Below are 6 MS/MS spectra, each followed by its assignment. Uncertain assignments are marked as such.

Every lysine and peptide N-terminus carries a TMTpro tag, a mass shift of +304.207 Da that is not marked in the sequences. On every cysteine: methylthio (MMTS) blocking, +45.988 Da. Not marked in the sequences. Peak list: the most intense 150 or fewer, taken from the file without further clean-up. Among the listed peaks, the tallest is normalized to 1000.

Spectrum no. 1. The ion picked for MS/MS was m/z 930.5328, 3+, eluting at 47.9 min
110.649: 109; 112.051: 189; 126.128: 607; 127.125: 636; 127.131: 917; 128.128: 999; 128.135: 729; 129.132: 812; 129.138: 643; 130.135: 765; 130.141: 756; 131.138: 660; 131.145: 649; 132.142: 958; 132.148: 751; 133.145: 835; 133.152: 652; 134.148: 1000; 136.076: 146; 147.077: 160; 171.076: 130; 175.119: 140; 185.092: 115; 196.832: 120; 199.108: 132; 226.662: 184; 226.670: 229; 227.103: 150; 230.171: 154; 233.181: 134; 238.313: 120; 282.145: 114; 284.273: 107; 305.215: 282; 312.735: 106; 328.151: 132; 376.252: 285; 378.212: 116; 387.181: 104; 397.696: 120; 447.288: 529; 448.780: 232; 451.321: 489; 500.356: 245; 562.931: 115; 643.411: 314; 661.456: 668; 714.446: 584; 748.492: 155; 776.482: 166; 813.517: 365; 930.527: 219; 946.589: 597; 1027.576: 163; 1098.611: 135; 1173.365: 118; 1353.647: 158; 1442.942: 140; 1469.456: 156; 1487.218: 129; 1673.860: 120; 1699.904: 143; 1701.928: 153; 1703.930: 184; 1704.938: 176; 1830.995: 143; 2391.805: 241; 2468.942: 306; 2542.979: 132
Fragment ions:
- y1, 451.321
- y3, 661.456
- y4, 748.492
- y6, 946.589
- b1, 376.252
- b2, 447.288
- b4, 643.411
- b5, 714.446
- b6, 813.517
- intact tag, 305.215
- reporter, 126.128
- reporter, 127.125
- reporter, 127.131
- reporter, 128.128
- reporter, 128.135
- reporter, 129.132
- reporter, 129.138
- reporter, 130.135
- reporter, 130.141
- reporter, 131.138
- reporter, 131.145
- reporter, 132.142
- reporter, 132.148
- reporter, 133.145
- reporter, 133.152
- reporter, 134.148
Peptide call: AAPVAVTTPTVSSGQATPTSPIK - 0.90

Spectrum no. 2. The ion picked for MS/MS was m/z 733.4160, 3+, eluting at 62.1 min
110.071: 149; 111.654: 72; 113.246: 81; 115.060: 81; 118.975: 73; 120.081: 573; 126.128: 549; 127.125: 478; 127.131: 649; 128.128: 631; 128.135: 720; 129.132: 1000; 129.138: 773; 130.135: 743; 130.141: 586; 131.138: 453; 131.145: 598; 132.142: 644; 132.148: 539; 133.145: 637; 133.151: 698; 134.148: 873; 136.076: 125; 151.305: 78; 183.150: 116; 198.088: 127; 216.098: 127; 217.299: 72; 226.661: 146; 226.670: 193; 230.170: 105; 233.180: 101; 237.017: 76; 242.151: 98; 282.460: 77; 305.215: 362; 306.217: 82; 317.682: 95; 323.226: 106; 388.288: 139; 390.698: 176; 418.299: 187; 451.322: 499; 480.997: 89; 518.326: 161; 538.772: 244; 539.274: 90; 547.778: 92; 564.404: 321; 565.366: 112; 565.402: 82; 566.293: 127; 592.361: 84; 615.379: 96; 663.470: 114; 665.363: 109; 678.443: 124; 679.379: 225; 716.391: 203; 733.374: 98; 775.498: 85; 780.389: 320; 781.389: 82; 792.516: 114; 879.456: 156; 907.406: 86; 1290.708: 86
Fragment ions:
- y1, 451.322
- y2, 564.404
- y3, 663.470
- y4, 792.516
- b3, 518.326
- b4, 665.363
- b5, 780.389
- b6, 879.456
- b5-CH4SO, 716.391
- intact tag, 305.215
- reporter, 126.128
- reporter, 127.125
- reporter, 127.131
- reporter, 128.128
- reporter, 128.135
- reporter, 129.132
- reporter, 129.138
- reporter, 130.135
- reporter, 130.141
- reporter, 131.138
- reporter, 131.145
- reporter, 132.142
- reporter, 132.148
- reporter, 133.145
- reporter, 133.151
- reporter, 134.148
- intact tag isotope, 306.217
- b5 isotope, 781.389
Peptide call: GGVM(+15.99)DVNTALQEVLK - 0.99

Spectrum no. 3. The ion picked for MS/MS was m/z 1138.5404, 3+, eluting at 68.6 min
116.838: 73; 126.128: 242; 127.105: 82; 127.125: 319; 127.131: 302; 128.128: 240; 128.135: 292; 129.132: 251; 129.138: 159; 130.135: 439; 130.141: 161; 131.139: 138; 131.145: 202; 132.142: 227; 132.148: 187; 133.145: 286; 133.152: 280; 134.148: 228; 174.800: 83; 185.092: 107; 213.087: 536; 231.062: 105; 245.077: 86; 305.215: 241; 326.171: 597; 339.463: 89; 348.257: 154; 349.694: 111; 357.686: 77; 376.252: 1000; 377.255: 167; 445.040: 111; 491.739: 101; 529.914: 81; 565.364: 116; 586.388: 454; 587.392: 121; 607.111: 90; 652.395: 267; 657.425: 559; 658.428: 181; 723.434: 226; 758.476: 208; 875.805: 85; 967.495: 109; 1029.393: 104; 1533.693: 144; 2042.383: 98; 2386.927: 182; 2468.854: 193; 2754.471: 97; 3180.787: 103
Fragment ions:
- y2, 565.364
- y3, 652.395
- y4, 723.434
- y6, 967.495
- b1, 376.252
- b3, 586.388
- b4, 657.425
- b5, 758.476
- b12, 1533.693
- a1, 348.257
- int. PD-CO, 185.092
- int. PD, 213.087
- int. DD, 231.062
- int. ED, 245.077
- int. EVP, 326.171
- intact tag, 305.215
- reporter, 126.128
- reporter, 127.125
- reporter, 127.131
- reporter, 128.128
- reporter, 128.135
- reporter, 129.132
- reporter, 129.138
- reporter, 130.135
- reporter, 130.141
- reporter, 131.139
- reporter, 131.145
- reporter, 132.142
- reporter, 132.148
- reporter, 133.145
- reporter, 133.152
- reporter, 134.148
- b1 isotope, 377.255
- b3 isotope, 587.392
- b4 isotope, 658.428
Peptide call: APLATGEDDDDEVPDLVENFDEASKN - 0.90

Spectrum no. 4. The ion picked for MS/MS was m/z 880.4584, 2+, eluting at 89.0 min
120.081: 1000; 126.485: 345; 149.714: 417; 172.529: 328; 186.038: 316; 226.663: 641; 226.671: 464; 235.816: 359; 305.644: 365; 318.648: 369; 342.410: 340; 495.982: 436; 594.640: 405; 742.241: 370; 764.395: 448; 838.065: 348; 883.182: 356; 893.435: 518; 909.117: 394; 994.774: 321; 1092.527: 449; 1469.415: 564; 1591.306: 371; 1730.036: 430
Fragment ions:
- b4, 764.395
- b5, 893.435
- b7, 1092.527
- imm F, 120.081
Peptide call: WGTDEAQFIYIL - 0.70; alternatively something else - 0.30

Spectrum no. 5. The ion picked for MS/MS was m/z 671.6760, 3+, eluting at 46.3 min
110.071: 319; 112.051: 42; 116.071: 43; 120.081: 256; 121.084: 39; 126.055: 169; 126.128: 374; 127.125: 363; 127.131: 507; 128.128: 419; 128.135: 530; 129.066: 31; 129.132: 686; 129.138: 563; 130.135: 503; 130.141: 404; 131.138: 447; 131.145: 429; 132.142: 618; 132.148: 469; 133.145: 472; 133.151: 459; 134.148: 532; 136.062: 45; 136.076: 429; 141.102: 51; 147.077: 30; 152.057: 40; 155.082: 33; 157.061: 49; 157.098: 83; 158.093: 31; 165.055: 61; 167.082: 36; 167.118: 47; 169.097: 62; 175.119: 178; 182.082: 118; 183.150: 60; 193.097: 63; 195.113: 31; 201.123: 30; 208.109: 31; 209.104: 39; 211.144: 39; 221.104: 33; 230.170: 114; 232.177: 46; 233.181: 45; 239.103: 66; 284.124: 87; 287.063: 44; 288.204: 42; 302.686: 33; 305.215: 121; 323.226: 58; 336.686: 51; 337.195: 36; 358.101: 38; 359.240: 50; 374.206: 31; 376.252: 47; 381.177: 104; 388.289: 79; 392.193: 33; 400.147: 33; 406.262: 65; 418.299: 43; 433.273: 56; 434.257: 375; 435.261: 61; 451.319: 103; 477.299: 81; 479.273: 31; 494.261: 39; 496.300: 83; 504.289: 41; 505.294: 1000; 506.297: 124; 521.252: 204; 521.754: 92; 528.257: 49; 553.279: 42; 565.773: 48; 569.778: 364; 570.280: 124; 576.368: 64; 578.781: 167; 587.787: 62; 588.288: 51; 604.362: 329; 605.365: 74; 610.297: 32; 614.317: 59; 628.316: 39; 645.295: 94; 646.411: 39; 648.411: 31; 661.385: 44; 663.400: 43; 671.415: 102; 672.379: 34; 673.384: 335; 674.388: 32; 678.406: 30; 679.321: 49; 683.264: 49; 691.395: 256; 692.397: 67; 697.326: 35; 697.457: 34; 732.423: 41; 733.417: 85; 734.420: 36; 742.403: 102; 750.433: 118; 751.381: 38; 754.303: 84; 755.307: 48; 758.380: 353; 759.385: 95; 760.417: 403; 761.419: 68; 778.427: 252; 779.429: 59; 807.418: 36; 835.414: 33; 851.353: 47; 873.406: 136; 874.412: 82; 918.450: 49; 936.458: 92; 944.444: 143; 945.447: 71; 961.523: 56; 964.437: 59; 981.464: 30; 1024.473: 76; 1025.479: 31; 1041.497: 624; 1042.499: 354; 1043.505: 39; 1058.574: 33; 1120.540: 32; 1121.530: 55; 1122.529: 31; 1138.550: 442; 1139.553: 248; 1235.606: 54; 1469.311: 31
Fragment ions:
- y1, 175.119
- y2, 288.204
- y3, 359.240
- y4, 496.300
- y5, 645.295
- y6, 758.380
- y7, 873.406
- y8, 944.444
- y9, 1041.497
- y9++, 521.252
- y10, 1138.550
- y10++, 569.778
- y11, 1235.606
- b1, 434.257
- b2, 505.294
- b3, 604.362
- b4, 691.395
- b5, 778.427
- y1-NH3, 158.093
- y4-NH3, 479.273
- y9-NH3, 1024.473
- y10-H2O, 1120.540
- y10-NH3, 1121.530
- b4-H2O, 673.384
- b5-H2O, 760.417
- a1, 406.262
- a2, 477.299
- a3, 576.368
- a4, 663.400
- a5, 750.433
- int. PA-CO, 141.102
- int. PP-CO, 167.118
- int. PA, 169.097
- int. PP, 195.113
- int. HA, 209.104
- int. PAD, 284.124
- int. CH, 287.063
- int. CHA, 358.101
- int. PPAD, 381.177
- int. LCH, 400.147
- int. PPADL, 494.261
- int. PADLCH, 683.264
- imm H, 110.071
- intact tag, 305.215
- reporter, 126.128
- reporter, 127.125
- reporter, 127.131
- reporter, 128.128
- reporter, 128.135
- reporter, 129.132
- reporter, 129.138
- reporter, 130.135
- reporter, 130.141
- reporter, 131.138
- reporter, 131.145
- reporter, 132.142
- reporter, 132.148
- reporter, 133.145
- reporter, 133.151
- reporter, 134.148
- b1 isotope, 435.261
- b2 isotope, 506.297
- y9++ isotope, 521.754
- y10++ isotope, 570.280
- b3 isotope, 605.365
- b4-H2O isotope, 674.388
- b4 isotope, 692.397
- y6 isotope, 759.385
- b5-H2O isotope, 761.419
- b5 isotope, 779.429
- y7 isotope, 874.412
- y8 isotope, 945.447
- y9-NH3 isotope, 1025.479
- y9 isotope, 1042.499
- y9 2nd isotope, 1043.505
- y10-NH3 isotope, 1122.529
- y10 isotope, 1139.553
Peptide call: EAVSSPPPADLCHALR - 0.99

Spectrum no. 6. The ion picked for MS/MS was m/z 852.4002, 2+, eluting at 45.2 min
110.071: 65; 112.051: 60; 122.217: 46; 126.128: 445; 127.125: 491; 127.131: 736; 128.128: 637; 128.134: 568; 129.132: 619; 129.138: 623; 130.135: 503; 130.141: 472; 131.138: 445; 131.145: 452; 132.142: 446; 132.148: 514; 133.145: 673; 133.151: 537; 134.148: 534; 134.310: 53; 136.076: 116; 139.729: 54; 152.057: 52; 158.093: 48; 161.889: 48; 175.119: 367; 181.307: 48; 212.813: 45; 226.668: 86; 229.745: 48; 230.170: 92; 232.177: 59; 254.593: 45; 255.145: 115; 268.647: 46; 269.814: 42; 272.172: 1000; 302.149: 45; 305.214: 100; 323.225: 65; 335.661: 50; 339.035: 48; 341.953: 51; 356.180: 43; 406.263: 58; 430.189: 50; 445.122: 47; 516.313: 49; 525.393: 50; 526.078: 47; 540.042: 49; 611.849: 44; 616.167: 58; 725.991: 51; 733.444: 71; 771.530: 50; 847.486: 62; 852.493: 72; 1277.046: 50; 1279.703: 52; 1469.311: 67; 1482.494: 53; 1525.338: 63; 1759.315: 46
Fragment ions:
- y1, 175.119
- y2, 272.172
- b1, 406.263
- b4, 733.444
- b5, 847.486
- y1-NH3, 158.093
- y2-NH3, 255.145
- imm Y, 136.076
- intact tag, 305.214
- reporter, 126.128
- reporter, 127.125
- reporter, 127.131
- reporter, 128.128
- reporter, 128.134
- reporter, 129.132
- reporter, 129.138
- reporter, 130.135
- reporter, 130.141
- reporter, 131.138
- reporter, 131.145
- reporter, 132.142
- reporter, 132.148
- reporter, 133.145
- reporter, 133.151
- reporter, 134.148
Peptide call: TLVDNAYSCDPR - 0.80; alternatively something else - 0.20

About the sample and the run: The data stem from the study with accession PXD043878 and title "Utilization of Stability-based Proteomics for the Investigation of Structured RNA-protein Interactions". Sampled organism(s): Homo sapiens. Protease for the digest: trypsin. Instrument: Orbitrap Exploris 480 (fragmentation by HCD).